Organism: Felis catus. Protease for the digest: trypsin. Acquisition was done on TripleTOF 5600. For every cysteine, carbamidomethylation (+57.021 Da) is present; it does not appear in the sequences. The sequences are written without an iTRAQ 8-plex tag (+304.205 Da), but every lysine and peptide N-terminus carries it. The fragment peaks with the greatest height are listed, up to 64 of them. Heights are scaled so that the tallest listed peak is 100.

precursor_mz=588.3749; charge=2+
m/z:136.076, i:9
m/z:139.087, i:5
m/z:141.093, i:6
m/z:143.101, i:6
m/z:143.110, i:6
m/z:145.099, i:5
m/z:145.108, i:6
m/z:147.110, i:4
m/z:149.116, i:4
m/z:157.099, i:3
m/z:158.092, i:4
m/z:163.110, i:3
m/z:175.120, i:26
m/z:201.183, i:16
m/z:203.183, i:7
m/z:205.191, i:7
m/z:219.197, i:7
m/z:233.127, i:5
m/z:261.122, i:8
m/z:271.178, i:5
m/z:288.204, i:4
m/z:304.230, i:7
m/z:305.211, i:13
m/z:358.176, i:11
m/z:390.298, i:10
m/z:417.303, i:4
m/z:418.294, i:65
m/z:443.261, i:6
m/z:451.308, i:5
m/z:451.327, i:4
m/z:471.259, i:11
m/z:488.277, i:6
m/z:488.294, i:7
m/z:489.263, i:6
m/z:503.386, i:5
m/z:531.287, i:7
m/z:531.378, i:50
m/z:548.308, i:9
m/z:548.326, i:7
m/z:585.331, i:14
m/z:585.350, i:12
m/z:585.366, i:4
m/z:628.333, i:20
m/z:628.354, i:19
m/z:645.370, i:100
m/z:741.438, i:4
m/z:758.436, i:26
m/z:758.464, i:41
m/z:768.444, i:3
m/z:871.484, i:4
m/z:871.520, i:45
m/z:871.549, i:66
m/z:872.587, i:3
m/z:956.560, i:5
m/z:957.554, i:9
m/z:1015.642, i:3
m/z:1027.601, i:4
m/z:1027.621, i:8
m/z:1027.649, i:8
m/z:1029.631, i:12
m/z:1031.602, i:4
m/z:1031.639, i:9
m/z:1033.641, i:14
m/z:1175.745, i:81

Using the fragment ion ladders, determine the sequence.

Converting the precursor at m/z 588.3749 (2+) to neutral mass gives 1174.735 Da.

The y ladder begins at 19.018 (water plus a proton) and is read from the C-terminus:
y1 175.120: +156.102 = R
y2 288.204: +113.084 = L/I
y4 548.326: +260.122 = a gap, perhaps L/I + M(+15.99), or P + Y
y5 645.370: +97.044 = P
y6 758.464: +113.094 = L/I
End of the y ladder to MH+: 417.28 = L/I with the terminal +304.21

From the N-terminus, the b series, with one proton (1.007) as its origin:
b1 418.294: +417.287 = L/I with the terminal +304.21
b2 531.378: +113.084 = L/I

These singly charged ions give only part of the sequence: LLP[260.122]LR. Read L as L or I.

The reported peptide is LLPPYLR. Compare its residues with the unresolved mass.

PY accounts for the 260.122 gap (calc. 260.116).
The peptide's calculated mass is 1174.738 Da.

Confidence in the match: 99%
Ion assignments:
645.37  y5
1175.75  precursor
418.29  b1
531.38  b2
758.46  y6
175.12  y1
628.35  y5-17
305.21  whole tag
358.18  internal PPY
471.26  internal LPPY
390.30  a1
136.08  Imm-Y
548.33  y4
531.29  y4-17
271.18  y2-17
503.39  a2
158.09  y1-17
741.44  y6-17
288.20  y2